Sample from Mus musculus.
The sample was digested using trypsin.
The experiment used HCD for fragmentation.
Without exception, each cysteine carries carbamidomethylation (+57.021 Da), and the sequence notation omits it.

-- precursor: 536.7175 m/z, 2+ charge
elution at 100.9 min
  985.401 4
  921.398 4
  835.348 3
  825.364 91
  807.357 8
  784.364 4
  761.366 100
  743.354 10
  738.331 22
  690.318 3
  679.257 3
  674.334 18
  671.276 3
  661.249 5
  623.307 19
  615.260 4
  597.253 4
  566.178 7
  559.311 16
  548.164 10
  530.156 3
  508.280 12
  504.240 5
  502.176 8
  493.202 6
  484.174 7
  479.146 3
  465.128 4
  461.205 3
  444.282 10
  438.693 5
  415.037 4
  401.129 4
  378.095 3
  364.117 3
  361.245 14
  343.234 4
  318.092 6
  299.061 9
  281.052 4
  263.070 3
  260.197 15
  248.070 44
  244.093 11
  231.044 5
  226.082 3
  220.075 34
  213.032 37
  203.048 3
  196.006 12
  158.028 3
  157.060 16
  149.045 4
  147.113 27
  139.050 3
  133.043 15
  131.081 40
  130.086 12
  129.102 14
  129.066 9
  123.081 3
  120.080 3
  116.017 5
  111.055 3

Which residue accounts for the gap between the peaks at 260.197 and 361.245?
A residue mass of 101.048, that of threonine (T), matches the observed gap of 101.048.

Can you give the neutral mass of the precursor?
1071.420 Da, where the mass equals 2 times (m/z − 1.00728).

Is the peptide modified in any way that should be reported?
Reportable modification: yes; oxidation on M6.

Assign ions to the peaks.
y(1) = 147.113, y(2) = 260.197, y(3) = 361.245, y(4) = 508.280, y(5) = 623.307, y(6) = 738.331, y(7) = 825.364, y(8) = 985.401, y(8)++ = 493.202, b(2) = 248.070, y(1)-H2O = 129.102, y(1)-NH3 = 130.086, y(3)-H2O = 343.234, y(4)-CH4SO = 444.282, y(5)-CH4SO = 559.311, y(6)-CH4SO = 674.334, y(7)-CH4SO = 761.366, y(7)-H2O = 807.357, y(8)-CH4SO = 921.398, y(8)-CH4SO++ = 461.205, a(2) = 220.075, DM(ox) internal = 263.070, SDD internal = 318.092, DM(ox)T internal = 364.117, DDM(ox) internal = 378.095, SDDM(ox) internal = 465.128, DDM(ox)T internal = 479.146, imm. C(cam) = 133.043

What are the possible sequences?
{"SCSDDM(ox)TLK": "high, 99%"}

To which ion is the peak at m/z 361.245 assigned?
The ion y(3) accounts for m/z 361.245: the last 3 residues (TLK), charge 1+.

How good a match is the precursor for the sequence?
-0.8 ppm, based on a calculated m/z of 536.7179.

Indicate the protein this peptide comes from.
F-box-like/WD repeat-containing protein TBL1X (Tbl1x, Q9QXE7), residues 379 to 387; number of other genes with the same peptide: 1.